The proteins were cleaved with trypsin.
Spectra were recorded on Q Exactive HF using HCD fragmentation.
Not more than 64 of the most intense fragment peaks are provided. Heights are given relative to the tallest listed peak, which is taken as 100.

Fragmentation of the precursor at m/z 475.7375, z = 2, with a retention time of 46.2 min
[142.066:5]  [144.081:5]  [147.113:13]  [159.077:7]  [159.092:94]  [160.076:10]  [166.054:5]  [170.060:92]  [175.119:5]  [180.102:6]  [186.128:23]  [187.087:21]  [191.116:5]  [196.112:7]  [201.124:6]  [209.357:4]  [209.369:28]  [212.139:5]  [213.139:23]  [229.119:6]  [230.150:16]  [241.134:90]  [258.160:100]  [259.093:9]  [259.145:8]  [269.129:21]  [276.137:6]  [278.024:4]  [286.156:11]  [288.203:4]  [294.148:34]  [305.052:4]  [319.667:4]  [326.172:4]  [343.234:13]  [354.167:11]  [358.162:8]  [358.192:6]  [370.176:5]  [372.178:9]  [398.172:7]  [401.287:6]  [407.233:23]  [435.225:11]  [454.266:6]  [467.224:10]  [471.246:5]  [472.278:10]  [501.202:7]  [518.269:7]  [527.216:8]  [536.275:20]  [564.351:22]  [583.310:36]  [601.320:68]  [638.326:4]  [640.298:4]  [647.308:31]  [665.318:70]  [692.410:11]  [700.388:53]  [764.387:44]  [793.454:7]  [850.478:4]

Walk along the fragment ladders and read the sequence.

In neutral form, the 2+ precursor at m/z 475.7375 has a mass of 949.460 Da.

y ions in order from the C-terminus, measured from water plus a proton (19.018):
y1 147.113: +128.095 = K
y2 294.148: +147.035 = M(+15.99)
y3 407.233: +113.085 = L/I
y4 536.275: +129.042 = E
y5 665.318: +129.043 = E
y6 764.387: +99.069 = V
Remaining mass between the last y ion and MH+: 186.08 = W

The match is WVEELM[Oxidation]K (calculated mass 949.458 Da). The steps do not tell L from I, so the letters chosen there are not shown by the ladders.

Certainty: 99%
Annotation: 258.16 a2, 159.09 imm. W, 665.32 y5, 601.32 y5-CH4SO, 700.39 y6-CH4SO, 764.39 y6, 294.15 y2, 647.31 y5-H2O, 407.23 y3, 536.28 y4, 230.15 y2-CH4SO, 147.11 y1, 343.23 y3-CH4SO, 354.17 internal EEL-H2O, 286.16 b2, 467.22 precursor-NH3++, 472.28 y4-CH4SO, 372.18 internal EEL, 358.16 internal VEE, 518.27 y4-H2O, 276.14 y2-H2O, 471.25 internal VEEL